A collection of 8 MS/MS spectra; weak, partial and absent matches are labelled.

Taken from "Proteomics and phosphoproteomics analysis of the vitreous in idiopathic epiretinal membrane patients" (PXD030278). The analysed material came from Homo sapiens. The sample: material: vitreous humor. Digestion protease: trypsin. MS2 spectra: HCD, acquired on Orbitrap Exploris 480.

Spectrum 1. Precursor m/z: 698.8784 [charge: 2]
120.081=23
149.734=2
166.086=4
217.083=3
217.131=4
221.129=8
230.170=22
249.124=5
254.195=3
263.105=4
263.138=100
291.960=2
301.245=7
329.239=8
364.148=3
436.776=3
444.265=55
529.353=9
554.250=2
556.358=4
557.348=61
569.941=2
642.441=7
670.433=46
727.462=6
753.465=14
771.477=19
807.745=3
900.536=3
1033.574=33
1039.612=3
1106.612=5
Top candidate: [TMT6plex]-VDLITFDTPF (99%)
Molecular formula: C64[13C]4H102N11[15N]O19 | Share of listed intensity explained: 91% | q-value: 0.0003
Labelled peaks: 120.081 Imm-F | 166.086 y(1) | 217.083 internal DT | 221.129 internal TF-CO | 230.170 intact tag | 249.124 internal TF | 263.138 y(2) | 301.245 a(1) | 329.239 b(1) | 364.148 internal TFD | 444.265 b(2) | 529.353 a(3) | 557.348 b(3) | 642.441 a(4) | 670.433 b(4) | 753.465 b(5)-H2O | 771.477 b(5) | 900.536 b(6)-H2O | 1033.574 b(7)

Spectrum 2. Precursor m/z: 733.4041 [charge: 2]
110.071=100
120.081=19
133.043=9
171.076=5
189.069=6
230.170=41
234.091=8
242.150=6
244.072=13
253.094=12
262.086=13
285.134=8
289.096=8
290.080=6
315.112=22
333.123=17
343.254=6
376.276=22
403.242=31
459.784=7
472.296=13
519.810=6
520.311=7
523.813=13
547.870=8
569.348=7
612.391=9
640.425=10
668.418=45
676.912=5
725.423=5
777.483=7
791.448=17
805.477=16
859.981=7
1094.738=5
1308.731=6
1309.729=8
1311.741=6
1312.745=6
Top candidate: [TMT6plex]-LEPVHLQLQC[Carbamidomethyl] (99%)
Molecular formula: C62[13C]4H109N16[15N]O18S | Share of listed intensity explained: 58% | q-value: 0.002
Labelled peaks: 110.071 Imm-H | 133.043 Imm-C(cam) | 230.170 intact tag | 242.150 internal LQ | 289.096 y(2)-H2O | 290.080 y(2)-NH3 | 343.254 b(1) | 403.242 b(5)++ | 459.784 b(6)++ | 472.296 b(2) | 523.813 b(7)++ | 569.348 b(3) | 640.425 a(4) | 668.418 b(4) | 777.483 a(5) | 805.477 b(5)

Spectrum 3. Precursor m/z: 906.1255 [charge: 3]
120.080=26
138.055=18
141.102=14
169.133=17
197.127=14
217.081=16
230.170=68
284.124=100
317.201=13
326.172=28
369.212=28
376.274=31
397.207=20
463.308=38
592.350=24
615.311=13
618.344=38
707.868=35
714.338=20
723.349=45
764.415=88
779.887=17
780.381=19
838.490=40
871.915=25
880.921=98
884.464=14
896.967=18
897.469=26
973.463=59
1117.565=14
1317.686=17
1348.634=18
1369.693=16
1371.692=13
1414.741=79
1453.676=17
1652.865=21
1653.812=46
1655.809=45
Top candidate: [TMT6plex]-SW[Oxidation]VPHTFESELSDPVELLVAES (40%)
Labelled peaks: 120.080 Imm-F | 217.081 y(2)-H2O | 230.170 intact tag | 317.201 b(1) | 326.172 internal PVE | 615.311 b(8)++ | 618.344 b(3) | 714.338 b(10)-H2O++ | 723.349 b(10)++ | 779.887 b(11)++ | 780.381 b(11)++ 13C | 871.915 b(13)-H2O++ | 880.921 b(13)++

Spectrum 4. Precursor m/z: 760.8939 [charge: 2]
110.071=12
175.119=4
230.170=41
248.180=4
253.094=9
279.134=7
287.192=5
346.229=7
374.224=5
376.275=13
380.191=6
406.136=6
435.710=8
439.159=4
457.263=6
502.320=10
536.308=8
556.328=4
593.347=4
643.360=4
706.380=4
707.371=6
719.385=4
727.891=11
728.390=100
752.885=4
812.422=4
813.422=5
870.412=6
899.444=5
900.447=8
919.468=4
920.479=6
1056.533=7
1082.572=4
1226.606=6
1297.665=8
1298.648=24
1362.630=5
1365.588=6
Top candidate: [TMT6plex]-GSM[Oxidation]VSFEC[Carbamidomethyl]K[TMT6plex] at M+2 (85%)
Molecular formula: C59[13C]8H109N13[15N]2O20S2 | Share of listed intensity explained: 61% | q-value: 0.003
Labelled peaks: 230.170 intact tag | 287.192 b(1) | 346.229 a(2) | 374.224 b(2) | 376.275 y(1) | 457.263 b(3)-CH4SO | 536.308 y(2) | 556.328 b(4)-CH4SO | 643.360 b(5)-CH4SO | 707.371 b(5) | 727.891 precursor-CH4SO++ | 728.390 precursor-CH4SO++ 13C | 812.422 y(4) | 813.422 y(4) 13C | 899.444 y(5) | 900.447 y(5) 13C | 919.468 b(7)-CH4SO | 920.479 b(7)-CH4SO 13C

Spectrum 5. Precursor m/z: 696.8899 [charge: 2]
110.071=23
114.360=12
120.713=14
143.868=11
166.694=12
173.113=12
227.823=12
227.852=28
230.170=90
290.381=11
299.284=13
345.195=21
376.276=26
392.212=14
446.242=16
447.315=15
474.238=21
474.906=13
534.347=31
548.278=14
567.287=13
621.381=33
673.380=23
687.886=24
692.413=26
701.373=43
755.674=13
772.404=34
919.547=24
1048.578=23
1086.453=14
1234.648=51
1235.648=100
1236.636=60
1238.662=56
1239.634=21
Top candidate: [TMT6plex]-DEGK[Acetyl]ASSAK[TMT6plex] (90%)
Molecular formula: C53[13C]8H103N13[15N]2O21 | Share of listed intensity explained: 44% | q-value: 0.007
Labelled peaks: 230.170 intact tag | 345.195 b(1) | 376.276 y(1) | 446.242 a(2) | 447.315 y(2) | 474.238 b(2) | 534.347 y(3) | 621.381 y(4) | 687.886 precursor-H2O++ | 692.413 y(5) | 701.373 b(4) | 772.404 b(5) | 919.547 y(7) | 1048.578 y(8)

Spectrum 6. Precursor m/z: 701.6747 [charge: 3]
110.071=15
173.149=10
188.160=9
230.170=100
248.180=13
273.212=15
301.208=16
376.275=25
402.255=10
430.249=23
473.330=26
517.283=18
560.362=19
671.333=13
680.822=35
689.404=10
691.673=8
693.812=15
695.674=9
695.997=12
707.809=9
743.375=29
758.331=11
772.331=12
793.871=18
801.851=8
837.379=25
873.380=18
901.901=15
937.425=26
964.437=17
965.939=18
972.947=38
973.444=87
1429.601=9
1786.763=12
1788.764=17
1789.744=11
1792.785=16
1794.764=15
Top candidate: [TMT6plex]-AESPEVC[Carbamidomethyl]FNEESPK[TMT6plex] with a sodium ion in place of a proton (+21.982 Da) (unlocalised) (90%)
Labelled peaks: 230.170 intact tag | 273.212 a(1) | 301.208 b(1) | 376.275 y(1) | 402.255 a(2) | 430.249 b(2) | 473.330 y(2) | 517.283 b(3) | 560.362 y(3) | 680.822 y(9)++ | 689.404 y(4) | 695.674 precursor-H2O+++ | 695.997 precursor-NH3+++ | 743.375 b(5) | 793.871 y(11)++ | 837.379 y(12)++ | 901.901 y(13)++

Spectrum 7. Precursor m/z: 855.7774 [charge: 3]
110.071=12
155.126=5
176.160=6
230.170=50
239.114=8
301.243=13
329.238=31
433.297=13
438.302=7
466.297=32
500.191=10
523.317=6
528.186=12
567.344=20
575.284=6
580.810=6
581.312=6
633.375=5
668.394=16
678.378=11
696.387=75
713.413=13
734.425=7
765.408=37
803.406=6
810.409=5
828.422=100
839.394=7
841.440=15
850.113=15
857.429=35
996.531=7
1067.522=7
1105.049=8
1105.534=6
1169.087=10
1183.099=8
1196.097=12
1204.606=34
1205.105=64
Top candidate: [TMT6plex]-SEETK[TMT6plex]ENEGFTVTAEGK[TMT6plex], carrying a sodium ion in place of a proton (+21.982 Da) at an undetermined site (40%)
Labelled peaks: 230.170 intact tag | 433.297 y(2) | 575.284 b(3) | 633.375 y(4) | 734.425 y(5) | 850.113 precursor-NH3+++

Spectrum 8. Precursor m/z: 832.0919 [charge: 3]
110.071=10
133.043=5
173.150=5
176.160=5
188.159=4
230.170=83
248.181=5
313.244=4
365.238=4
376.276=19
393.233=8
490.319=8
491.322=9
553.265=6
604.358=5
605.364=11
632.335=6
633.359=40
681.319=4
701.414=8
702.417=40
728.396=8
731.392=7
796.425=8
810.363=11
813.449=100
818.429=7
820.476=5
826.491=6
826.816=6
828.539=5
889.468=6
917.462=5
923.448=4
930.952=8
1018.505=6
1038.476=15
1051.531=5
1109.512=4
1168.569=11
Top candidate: [TMT6plex]-YC[Carbamidomethyl]QELDAC[Carbamidomethyl]SFK[TMT6plex]PC[Carbamidomethyl]K[TMT6plex] at M+1 (99%)
Molecular formula: C100[13C]12H176N23[15N]3O31S3 | Share of listed intensity explained: 43% | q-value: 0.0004
Labelled peaks: 133.043 Imm-C(cam) | 230.170 intact tag | 365.238 a(1) | 376.276 y(1) | 393.233 b(1) | 553.265 b(2) | 633.359 y(3) | 681.319 b(3) | 728.396 y(8)++ | 810.363 b(4) | 923.448 b(5) | 930.952 b(11)++ | 1038.476 b(6) | 1109.512 b(7)